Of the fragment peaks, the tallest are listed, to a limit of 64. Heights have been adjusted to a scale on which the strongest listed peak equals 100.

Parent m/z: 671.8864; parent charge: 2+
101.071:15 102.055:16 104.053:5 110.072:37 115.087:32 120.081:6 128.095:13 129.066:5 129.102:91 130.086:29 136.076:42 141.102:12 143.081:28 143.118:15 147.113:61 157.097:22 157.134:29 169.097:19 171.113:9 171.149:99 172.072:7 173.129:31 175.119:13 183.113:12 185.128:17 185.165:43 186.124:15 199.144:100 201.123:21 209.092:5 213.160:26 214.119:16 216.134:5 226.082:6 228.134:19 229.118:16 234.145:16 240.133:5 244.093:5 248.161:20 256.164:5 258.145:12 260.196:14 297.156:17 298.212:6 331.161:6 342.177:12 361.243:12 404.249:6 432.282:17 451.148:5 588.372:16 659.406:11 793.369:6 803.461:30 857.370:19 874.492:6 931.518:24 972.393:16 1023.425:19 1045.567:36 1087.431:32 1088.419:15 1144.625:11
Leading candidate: VVVNGAGSAGVAITK (prob. 99%)
Precursor mass error: -2.5 ppm
Intensity explained: 45%
Cleavages seen: 11 of 14
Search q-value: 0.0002
Assigned peaks:
- b2, 199.144
- a2, 171.149
- y1-H2O, 129.102
- y1, 147.113
- y12, 1045.567
- y9, 803.461
- y1-NH3, 130.086
- y11, 931.518
- y2, 248.161
- internal-AGV, 228.134
- y4, 432.282
- y6, 588.372
- internal-VNGA, 342.177
- y3, 361.243
- y7, 659.406
- y13, 1144.625
- y10, 874.492
- b3, 298.212

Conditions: This sample is of Roseburia intestinalis L1-82 origin. The sample: strain: L1-82; genome: PRJNA30005; medium: YCFA with 0.5% acetylated galactoglucomannan; time: mid-exponential phase. The proteins had been digested by trypsin. Peptides were fragmented with HCD and the spectra were recorded on Q Exactive.